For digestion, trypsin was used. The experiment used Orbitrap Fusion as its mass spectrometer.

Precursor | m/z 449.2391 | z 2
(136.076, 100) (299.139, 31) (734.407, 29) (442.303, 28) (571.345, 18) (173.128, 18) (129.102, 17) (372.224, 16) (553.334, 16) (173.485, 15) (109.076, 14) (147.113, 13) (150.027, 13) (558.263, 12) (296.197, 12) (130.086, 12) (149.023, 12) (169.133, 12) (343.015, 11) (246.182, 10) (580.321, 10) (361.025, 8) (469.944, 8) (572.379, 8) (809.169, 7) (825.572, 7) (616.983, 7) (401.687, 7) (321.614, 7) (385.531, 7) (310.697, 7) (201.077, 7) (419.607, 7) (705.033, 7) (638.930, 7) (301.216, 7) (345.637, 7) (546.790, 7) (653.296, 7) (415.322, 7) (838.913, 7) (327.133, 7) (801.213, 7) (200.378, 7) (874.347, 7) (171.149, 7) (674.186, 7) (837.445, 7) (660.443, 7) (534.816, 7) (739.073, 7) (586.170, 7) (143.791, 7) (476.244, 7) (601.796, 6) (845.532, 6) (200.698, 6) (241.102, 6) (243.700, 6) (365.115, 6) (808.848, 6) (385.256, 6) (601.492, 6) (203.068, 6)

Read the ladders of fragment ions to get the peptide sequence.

At charge 2+, a precursor m/z of 449.2391 gives a neutral mass of 896.464 Da.

y ladder (C-terminus first), start = water + proton (19.018):
y1 147.113: +128.095 = K
y2 246.182: +99.069 = V
y4 442.303: +196.121 = a gap that could be P + V
y5 571.345: +129.042 = E
y6 734.407: +163.062 = Y
From the last y ion to the intact peptide (MH+): 163.06 = Y

What the steps support is YYE(196.121 Da)VK; they leave the rest open.

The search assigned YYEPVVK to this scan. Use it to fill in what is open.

- PV: calculated 196.121, observed 196.121
Calculated mass 896.464 Da; observed 896.464 Da.

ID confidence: 0.99
Ion assignments: 129.102 [y1-H2O] | 130.086 [y1-NH3] | 136.076 [Imm-Y] | 147.113 [y1] | 246.182 [y2] | 296.197 [internal PVV] | 299.139 [a2] | 327.133 [b2] | 442.303 [y4] | 553.334 [y5-H2O] | 571.345 [y5] | 734.407 [y6]